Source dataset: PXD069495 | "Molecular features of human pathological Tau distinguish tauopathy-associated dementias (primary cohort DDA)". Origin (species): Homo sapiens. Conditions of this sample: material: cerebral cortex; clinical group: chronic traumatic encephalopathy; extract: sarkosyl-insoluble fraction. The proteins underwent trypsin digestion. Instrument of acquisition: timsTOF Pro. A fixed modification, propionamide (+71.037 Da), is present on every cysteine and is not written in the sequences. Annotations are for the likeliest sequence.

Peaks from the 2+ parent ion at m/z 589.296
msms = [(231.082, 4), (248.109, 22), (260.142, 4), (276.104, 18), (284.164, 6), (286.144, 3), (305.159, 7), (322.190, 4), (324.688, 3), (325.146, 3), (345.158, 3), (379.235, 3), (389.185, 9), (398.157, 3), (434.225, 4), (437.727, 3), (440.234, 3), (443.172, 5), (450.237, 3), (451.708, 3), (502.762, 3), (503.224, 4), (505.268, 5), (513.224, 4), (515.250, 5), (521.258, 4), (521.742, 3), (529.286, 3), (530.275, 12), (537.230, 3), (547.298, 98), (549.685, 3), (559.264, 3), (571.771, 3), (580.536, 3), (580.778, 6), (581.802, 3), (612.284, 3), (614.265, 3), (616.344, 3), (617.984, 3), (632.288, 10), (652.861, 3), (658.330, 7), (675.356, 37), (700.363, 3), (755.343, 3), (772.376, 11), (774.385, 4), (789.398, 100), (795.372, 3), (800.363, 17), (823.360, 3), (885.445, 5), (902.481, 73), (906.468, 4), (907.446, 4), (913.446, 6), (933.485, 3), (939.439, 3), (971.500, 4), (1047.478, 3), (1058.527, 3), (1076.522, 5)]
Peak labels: a2 248.109, b2 276.104, y2-NH3 305.159, y2 322.190, b3 389.185, y3 450.237, b4 503.224, y4-H2O 529.286, y4-NH3 530.275, y4 547.298, p-NH3²⁺ 580.778, b5-NH3 614.265, y5-NH3 658.330, y5 675.356, y6-NH3 772.376, y6 789.398, y7-NH3 885.445, y7 902.481, y8 1076.522
Top candidate: TCINQPQFR, very high, 99%
Modified residues: only the fixed ones
Elemental formula: C50H80N16O15S
Calculated monoisotopic mass: 1176.5710 Da
Explained intensity: 71%
Bond coverage: 7 of 8
Species: Homo sapiens
Observed mass: 1176.577 Da
Termini: one end was not made by the enzyme
Order not shown by the fragments: F8-R9